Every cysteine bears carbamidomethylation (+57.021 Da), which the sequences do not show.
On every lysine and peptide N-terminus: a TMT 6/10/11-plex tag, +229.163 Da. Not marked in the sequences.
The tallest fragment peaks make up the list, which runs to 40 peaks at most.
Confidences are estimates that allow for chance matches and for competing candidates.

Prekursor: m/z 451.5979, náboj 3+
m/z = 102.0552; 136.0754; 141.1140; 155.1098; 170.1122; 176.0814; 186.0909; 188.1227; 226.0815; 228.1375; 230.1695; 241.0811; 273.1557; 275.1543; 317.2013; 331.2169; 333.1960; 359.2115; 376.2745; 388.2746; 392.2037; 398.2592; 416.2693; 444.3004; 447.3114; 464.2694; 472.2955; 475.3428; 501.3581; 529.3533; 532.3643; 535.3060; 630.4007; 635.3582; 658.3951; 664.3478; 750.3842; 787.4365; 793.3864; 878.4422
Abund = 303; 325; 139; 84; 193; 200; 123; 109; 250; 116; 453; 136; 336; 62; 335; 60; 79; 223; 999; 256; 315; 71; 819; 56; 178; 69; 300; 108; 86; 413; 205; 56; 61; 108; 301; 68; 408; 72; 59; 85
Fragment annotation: immonium E (102.0552) | immonium Y (136.0754) | whole tag (230.1695) | a1 (331.2169) | b1 (359.2115) | y1 (376.2745) | a2 (444.3004) | b2 (472.2955) | y2 (475.3428) | y3 (532.3643) | b3 (635.3582) | b4 (750.3842) | b6 (878.4422)
Peptide: ELYDAGVK (0.99)
Modifications: only the fixed ones
Elemental formula: C56[13C]8H103N11[15N]2O18
Explained intensity: 42%
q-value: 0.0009
From protein: Annexin A2 (Anxa2, P07356)
Position in protein: 197-204
Taxon: Mus musculus
Measured neutral mass: 1351.772 Da
Order not shown by the fragments: none

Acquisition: Source species: Mus musculus. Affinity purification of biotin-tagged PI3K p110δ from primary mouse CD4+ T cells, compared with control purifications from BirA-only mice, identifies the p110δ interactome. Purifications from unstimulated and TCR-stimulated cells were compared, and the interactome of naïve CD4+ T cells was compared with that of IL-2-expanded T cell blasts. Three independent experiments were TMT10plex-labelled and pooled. Experimental condition: material: CD4+ T cell blasts; extract: streptavidin affinity purification; mixed: p110δ-AviTag vs control pull-down, unstimulated vs TCR-stimulated. Proteolysis: trypsin. Instrument: Q Exactive Plus; fragmentation: HCD.